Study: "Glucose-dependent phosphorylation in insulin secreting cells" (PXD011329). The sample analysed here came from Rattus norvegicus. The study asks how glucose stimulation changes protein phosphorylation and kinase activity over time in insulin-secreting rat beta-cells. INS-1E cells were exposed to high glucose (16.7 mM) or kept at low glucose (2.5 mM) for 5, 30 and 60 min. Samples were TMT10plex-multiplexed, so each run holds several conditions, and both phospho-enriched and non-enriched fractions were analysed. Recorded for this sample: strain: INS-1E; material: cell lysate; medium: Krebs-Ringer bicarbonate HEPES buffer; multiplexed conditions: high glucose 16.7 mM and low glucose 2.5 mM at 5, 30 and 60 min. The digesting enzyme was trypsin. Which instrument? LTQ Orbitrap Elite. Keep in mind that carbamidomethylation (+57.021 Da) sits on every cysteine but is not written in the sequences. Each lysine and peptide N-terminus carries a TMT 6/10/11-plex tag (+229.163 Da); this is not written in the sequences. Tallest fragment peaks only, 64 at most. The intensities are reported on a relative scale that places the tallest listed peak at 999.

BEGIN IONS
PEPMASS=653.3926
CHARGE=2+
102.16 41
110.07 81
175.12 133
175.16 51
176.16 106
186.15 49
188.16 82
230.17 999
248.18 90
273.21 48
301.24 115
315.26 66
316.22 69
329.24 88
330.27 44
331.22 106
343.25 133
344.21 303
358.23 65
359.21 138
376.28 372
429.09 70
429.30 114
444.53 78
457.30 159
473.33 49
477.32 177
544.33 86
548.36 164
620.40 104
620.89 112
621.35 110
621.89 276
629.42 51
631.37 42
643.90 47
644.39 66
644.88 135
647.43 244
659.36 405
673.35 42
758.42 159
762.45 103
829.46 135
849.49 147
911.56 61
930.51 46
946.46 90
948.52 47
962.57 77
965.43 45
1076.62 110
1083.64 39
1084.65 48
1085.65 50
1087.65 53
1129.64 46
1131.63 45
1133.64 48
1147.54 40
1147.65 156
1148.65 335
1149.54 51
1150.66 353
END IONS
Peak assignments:
m/z 376.28: y1
m/z 477.32: y2
m/z 548.36: y3
m/z 647.43: y4
m/z 762.45: y5
m/z 849.49: y6
m/z 962.57: y7
m/z 344.21: b1
m/z 457.30: b2
m/z 544.33: b3
m/z 659.36: b4
m/z 758.42: b5
m/z 829.46: b6
m/z 930.51: b7
m/z 629.42: y4-H2O
m/z 316.22: a1
m/z 429.30: a2
m/z 644.39: parent-H2O++
m/z 644.88: parent-NH3++
m/z 230.17: whole tag
Suggested sequence: NLSDVATK - high, 99%
PTMs: only the fixed ones; Elemental formula: C51[13C]8H102N12[15N]2O18; Cleavages seen: 7 of 7; Precursor neutral mass: 1304.771 Da; Order not shown by the fragments: none